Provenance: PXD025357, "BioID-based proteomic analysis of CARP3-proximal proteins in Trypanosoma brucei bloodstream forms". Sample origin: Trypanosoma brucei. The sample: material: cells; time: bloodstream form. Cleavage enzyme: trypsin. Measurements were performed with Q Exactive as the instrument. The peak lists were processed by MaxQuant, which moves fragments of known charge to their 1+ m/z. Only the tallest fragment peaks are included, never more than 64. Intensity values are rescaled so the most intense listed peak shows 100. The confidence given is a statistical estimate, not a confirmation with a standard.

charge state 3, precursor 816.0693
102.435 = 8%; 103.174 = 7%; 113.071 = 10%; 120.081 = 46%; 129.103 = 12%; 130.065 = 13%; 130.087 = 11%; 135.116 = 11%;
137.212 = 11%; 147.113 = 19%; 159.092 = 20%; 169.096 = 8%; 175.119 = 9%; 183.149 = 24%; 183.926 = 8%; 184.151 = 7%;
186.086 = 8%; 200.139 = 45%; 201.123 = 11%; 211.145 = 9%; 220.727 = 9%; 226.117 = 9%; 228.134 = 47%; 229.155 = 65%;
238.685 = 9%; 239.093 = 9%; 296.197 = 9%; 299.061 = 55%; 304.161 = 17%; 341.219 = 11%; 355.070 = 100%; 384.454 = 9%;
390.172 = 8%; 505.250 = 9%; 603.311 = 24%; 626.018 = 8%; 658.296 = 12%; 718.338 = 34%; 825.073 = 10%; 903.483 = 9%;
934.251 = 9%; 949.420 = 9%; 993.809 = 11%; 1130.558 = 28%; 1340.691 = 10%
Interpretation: NILNSVGTM(ox)C(cam)PIAELVDVAEER
ID confidence: 90%
Competing matches: none found
Theoretical neutral mass: 2445.1880 Da | Precursor error: -0.8 ppm | Share of listed intensity explained: 27% | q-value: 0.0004 | Species: Trypanosoma brucei | Observed mass: 2445.186 Da
Fragment ions:
102.435 = 8% <n/a>; 103.174 = 7% <n/a>; 113.071 = 10% <n/a>; 120.081 = 46% <n/a>; 129.103 = 12% <n/a>; 130.065 = 13% <n/a>; 130.087 = 11% <n/a>; 135.116 = 11% <n/a>;
137.212 = 11% <n/a>; 147.113 = 19% <n/a>; 159.092 = 20% <n/a>; 169.096 = 8% <n/a>; 175.119 = 9% <y1>; 183.149 = 24% <n/a>; 183.926 = 8% <n/a>; 184.151 = 7% <n/a>;
186.086 = 8% <n/a>; 200.139 = 45% <a2>; 201.123 = 11% <n/a>; 211.145 = 9% <n/a>; 220.727 = 9% <n/a>; 226.117 = 9% <n/a>; 228.134 = 47% <b2>; 229.155 = 65% <n/a>;
238.685 = 9% <n/a>; 239.093 = 9% <n/a>; 296.197 = 9% <n/a>; 299.061 = 55% <n/a>; 304.161 = 17% <y2>; 341.219 = 11% <b3>; 355.070 = 100% <n/a>; 384.454 = 9% <n/a>;
390.172 = 8% <n/a>; 505.250 = 9% <n/a>; 603.311 = 24% <y5>; 626.018 = 8% <n/a>; 658.296 = 12% <n/a>; 718.338 = 34% <y6>; 825.073 = 10% <n/a>; 903.483 = 9% <n/a>;
934.251 = 9% <n/a>; 949.420 = 9% <n/a>; 993.809 = 11% <n/a>; 1130.558 = 28% <y10>; 1340.691 = 10% <y12>